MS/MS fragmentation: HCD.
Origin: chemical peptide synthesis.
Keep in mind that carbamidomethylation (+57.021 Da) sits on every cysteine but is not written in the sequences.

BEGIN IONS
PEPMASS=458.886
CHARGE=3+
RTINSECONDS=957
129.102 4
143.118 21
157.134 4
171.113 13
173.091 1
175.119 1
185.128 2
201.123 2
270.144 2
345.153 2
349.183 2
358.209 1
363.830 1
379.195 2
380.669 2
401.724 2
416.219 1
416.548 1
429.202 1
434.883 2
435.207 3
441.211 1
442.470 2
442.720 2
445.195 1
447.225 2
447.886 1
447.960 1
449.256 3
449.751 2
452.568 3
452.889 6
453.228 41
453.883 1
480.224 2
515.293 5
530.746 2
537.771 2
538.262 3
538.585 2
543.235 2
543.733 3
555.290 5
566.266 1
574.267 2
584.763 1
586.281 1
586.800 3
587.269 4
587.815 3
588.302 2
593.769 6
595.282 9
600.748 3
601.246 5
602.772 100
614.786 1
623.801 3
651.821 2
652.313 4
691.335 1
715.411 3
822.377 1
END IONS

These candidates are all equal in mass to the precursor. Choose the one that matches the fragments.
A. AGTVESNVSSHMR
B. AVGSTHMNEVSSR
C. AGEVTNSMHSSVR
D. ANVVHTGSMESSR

Candidate B, AVGSTHMNEVSSR.

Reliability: 99%
Assignments: y1+ 175.119, y3+ 349.183, y6+ 691.335, y7+ 822.377, y8++ 480.224, y9++ 530.746, y10++ 574.267, y11++ 602.772, y12++ 652.313, y12+++ 435.207, b2+ 171.113, b5+ 416.219, y11-H2O++ 593.769, a2+ 143.118